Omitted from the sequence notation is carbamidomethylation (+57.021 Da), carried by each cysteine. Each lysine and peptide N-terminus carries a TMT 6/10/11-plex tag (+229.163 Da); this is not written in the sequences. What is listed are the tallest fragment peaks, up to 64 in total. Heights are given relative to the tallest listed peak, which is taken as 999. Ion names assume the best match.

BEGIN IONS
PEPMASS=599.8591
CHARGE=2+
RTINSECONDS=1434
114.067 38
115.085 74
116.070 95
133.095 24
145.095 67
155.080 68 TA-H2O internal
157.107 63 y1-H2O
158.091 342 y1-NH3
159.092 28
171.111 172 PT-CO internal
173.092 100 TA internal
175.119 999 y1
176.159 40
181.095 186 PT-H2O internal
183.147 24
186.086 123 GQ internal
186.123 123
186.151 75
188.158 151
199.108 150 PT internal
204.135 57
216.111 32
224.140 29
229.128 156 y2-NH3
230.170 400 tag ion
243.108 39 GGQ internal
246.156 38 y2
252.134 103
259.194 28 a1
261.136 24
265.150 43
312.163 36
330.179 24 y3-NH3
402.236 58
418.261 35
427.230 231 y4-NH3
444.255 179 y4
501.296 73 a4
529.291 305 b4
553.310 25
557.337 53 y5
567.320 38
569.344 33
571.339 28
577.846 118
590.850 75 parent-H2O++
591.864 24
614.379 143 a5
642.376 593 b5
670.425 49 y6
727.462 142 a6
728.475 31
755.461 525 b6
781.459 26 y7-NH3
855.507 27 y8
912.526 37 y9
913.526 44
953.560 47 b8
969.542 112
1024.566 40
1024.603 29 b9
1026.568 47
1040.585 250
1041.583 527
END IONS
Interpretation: GGGQLIPTAR, probability 99%
Chemical formula: C49[13C]4H92N15[15N]O15
Theoretical neutral mass: 1197.7033 Da
Precursor mass error: +0.3 ppm
Intensity explained: 69%
Backbone bonds with an ion: 7 of 9
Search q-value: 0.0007
Protein: Tr-type G domain-containing protein (HaLaN_22980, A0A6A0A0S6)
Location: 201-210
Precursor neutral mass: 1197.704 Da

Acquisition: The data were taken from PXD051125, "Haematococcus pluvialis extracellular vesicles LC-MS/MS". Sample conditions: organism: Haematococcus pluvialis; material: extracellular vesicles from culture medium; treatment: high light (350 µmol/m2/s) and sodium acetate (45 mM) stress; extract: exosome protein extraction kit, tryptic peptides; method: TMT labelling, HPLC fractionation, LC-MS/MS. Digestion was done with trypsin.